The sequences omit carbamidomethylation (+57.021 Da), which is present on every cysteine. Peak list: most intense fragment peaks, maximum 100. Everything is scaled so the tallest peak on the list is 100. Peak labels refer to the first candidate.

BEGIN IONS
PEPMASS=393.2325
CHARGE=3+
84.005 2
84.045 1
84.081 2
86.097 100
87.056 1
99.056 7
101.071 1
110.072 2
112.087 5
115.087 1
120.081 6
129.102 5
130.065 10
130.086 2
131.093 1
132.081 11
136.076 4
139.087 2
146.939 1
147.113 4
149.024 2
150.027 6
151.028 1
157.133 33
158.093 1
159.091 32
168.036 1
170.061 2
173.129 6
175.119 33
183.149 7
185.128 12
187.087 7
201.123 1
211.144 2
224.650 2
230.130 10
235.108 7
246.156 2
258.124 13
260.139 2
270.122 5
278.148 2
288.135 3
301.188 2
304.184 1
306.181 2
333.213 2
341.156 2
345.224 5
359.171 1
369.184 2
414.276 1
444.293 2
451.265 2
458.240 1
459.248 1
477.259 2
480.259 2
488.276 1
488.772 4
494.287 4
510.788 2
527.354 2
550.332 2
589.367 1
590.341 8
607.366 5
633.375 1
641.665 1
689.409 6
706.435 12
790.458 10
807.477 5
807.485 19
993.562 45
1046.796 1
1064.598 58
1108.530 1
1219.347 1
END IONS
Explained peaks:
86.097  imm(L/I)
1064.598  y8
993.562  y7
175.119  y1
157.133  a2
159.091  imm(W)
807.485  y6
258.124  int. AW
185.128  b2
706.435  y5
230.130  int. AW-CO
790.458  y6-NH3
590.341  y4-NH3
689.409  y5-NH3
173.129  int. TV-CO
607.366  y4
112.087  imm(R-NH3)
270.122  int. WT-H2O
488.772  y7-NH3 2+
136.076  imm(Y)
494.287  y3
288.135  int. WT
477.259  y3-NH3
260.139  int. WT-CO
201.123  int. TV
359.171  int. AWT
488.276  y7-H2O 2+
458.240  int. AWTV
304.184  y4 2+
158.093  y1-NH3
Candidate: IAWTVLYRR (confidence 99%)
Mods: none
Precursor mass error: -0.9 ppm
Explained intensity: 75%
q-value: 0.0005
Residues the ladder does not order: Y7-R8

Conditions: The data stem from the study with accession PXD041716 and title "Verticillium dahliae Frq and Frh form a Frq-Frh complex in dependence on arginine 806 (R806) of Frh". The sample is from Verticillium dahliae JR2. Experimental condition: strain: JR2; material: mycelium; medium: simulated xylem medium; time: 2 days; extract: GFP pull-down eluate. Enzyme: trypsin. Note that the instrument was Q Exactive HF. Multiply charged fragments may be listed at their singly charged m/z, since the data were charge-deconvoluted.